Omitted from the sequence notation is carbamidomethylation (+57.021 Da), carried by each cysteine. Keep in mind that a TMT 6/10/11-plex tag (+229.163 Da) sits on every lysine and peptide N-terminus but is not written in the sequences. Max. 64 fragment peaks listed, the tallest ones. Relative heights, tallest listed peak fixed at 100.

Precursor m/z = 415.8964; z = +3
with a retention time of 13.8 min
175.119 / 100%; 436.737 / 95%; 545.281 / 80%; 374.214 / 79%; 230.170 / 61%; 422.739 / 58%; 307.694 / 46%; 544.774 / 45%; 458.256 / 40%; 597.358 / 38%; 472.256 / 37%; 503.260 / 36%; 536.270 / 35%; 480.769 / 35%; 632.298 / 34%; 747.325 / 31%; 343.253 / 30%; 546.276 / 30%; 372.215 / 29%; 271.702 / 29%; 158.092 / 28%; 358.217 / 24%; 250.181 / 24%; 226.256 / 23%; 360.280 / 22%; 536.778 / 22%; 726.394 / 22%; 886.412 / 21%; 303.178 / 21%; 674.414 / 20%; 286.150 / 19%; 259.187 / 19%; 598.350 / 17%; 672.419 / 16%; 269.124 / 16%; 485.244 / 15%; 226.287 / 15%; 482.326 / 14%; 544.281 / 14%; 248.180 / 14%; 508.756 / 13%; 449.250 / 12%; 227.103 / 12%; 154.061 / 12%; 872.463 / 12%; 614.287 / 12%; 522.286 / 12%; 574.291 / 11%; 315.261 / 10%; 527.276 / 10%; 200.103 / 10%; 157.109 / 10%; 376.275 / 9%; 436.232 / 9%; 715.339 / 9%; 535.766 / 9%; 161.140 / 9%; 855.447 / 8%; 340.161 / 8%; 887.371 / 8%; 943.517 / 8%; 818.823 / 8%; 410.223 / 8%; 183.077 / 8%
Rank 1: IRDEEAQR - 99%
Mods: only the fixed ones
Elemental formula: C48[13C]4H89N16[15N]O18
Error: -0.2 ppm
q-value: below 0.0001
Species: Homo sapiens
Annotated peaks: 157.109 y1-H2O; 158.092 y1-NH3; 175.119 y1; 200.103 int. AQ; 230.170 tag ion; 250.181 b2++; 286.150 y2-NH3; 303.178 y2; 307.694 b3++; 315.261 a1; 343.253 b1; 372.215 b4++; 374.214 y3; 410.223 p-NH3+++; 436.737 b5++; 472.256 b6++; 482.326 b2-NH3; 485.244 y4-H2O; 503.260 y4; 527.276 b7-H2O++; 597.358 b3-NH3; 614.287 y5-H2O; 632.298 y5; 726.394 b4-NH3; 747.325 y6; 855.447 b5-NH3; 872.463 b5

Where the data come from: Sample organism: Homo sapiens. The sample: strain: SaOS-2; material: osteosarcoma cells; tmt mix: MST4 overexpression and empty vector control, three replicates each. Digestion: trypsin. Measured on Orbitrap Fusion (HCD).